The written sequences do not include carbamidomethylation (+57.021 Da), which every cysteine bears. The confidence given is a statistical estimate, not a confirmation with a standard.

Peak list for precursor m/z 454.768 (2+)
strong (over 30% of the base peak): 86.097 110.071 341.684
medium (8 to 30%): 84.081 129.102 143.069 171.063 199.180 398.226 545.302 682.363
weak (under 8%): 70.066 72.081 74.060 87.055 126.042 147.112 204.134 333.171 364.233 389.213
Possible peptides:
* LLHGVANGK (secure, 99%)
PTMs: none | Chemical formula: C40H69N13O11 | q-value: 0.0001 | Measured neutral mass: 907.521 Da | Order taken from the database: G4-V5, A6-N7
Fragment assignments: {"72.081": "imm(V)", "84.081": "imm(K-NH3)", "86.097": "imm(L/I)", "87.055": "imm(N)", "110.071": "imm(H)", "129.102": "y1-H2O", "147.112": "y1", "199.180": "a2", "204.134": "y2", "333.171": "y7-NH3++", "341.684": "y7++", "364.233": "b3", "389.213": "y4", "398.226": "y8++", "545.302": "y6", "682.363": "y7"}

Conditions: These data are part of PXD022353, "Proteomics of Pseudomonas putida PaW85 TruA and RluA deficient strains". Sample: Pseudomonas putida KT2440. Experimental condition: strain: PaW85 (KT2440 isogenic); material: whole cells; genotype: rluA deletion; medium: M9 glucose + casamino acids; time: mid-log phase. Enzyme used for proteolysis: trypsin. The peptides were measured on LTQ Orbitrap XL.